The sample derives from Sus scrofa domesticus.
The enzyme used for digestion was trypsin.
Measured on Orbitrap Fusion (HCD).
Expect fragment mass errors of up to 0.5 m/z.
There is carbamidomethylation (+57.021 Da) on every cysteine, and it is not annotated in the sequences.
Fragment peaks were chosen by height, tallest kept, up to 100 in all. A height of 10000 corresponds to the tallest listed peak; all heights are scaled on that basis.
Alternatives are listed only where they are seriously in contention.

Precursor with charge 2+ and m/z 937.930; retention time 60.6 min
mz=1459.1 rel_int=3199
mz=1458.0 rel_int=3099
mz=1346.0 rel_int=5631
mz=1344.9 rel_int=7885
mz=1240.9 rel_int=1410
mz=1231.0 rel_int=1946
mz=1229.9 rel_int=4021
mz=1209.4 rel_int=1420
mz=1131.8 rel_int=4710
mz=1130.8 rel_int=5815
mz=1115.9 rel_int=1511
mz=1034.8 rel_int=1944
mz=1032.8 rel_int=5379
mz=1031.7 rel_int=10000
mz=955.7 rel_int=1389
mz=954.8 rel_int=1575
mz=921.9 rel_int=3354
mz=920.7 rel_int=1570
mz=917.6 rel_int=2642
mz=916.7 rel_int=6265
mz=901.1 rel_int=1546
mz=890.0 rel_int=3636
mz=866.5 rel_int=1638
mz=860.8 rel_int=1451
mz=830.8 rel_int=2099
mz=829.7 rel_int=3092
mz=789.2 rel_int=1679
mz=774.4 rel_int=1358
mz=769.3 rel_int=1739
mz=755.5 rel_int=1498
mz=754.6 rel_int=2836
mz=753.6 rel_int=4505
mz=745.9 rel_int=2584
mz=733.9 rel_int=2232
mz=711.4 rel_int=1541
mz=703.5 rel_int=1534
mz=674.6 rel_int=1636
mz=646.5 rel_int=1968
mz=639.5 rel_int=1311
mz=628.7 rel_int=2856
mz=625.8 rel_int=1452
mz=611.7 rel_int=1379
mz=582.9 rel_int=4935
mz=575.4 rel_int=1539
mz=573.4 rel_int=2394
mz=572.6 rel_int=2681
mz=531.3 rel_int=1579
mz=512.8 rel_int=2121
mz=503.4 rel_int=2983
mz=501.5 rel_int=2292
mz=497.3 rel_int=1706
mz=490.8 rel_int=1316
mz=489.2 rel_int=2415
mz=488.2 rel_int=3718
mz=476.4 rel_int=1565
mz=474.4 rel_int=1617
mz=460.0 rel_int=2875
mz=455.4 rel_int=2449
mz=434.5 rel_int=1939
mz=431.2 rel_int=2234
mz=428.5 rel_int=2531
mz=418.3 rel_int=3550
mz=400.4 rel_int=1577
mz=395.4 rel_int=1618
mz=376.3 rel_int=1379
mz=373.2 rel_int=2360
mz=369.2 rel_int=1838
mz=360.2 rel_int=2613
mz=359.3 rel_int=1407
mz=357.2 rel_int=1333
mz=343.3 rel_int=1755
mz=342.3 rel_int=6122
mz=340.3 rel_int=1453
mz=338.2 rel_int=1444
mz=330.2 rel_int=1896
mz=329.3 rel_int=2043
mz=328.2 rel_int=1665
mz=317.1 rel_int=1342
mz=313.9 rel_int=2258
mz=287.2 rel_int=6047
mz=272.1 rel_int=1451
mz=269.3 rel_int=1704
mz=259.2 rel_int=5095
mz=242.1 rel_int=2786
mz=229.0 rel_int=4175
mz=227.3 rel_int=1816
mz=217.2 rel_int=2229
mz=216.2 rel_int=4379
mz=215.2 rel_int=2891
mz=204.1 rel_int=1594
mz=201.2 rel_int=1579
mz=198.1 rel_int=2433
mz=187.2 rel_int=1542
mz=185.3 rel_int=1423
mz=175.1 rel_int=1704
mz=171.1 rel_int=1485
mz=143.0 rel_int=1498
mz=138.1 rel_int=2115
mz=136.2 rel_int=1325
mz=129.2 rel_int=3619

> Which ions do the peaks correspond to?
829.7 y6
916.7 y7
1031.7 y8
1130.8 y9
1229.9 y10
1344.9 y11
1458.0 y12
216.2 b3
287.2 b4
418.3 b5
646.5 b7
434.5 y3-NH3
269.3 b4-H2O
400.4 b5-H2O
136.2 imm. Y
830.8 y6 13C
917.6 y7 13C
1032.8 y8 13C
1131.8 y9 13C
1231.0 y10 13C
1346.0 y11 13C
1459.1 y12 13C

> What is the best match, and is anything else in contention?
ASGAMLDVVDSCSMLYR
Posterior probability: 99%

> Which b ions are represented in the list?
b3, b4, b5 and b7.

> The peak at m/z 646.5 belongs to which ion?
mz=646.5; ion=b7; description=the first 7 residues (ASGAMLD), charge 1+

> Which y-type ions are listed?
y6, y7, y8, y9, y10, y11 and y12.

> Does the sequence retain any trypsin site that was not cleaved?
The peptide contains none.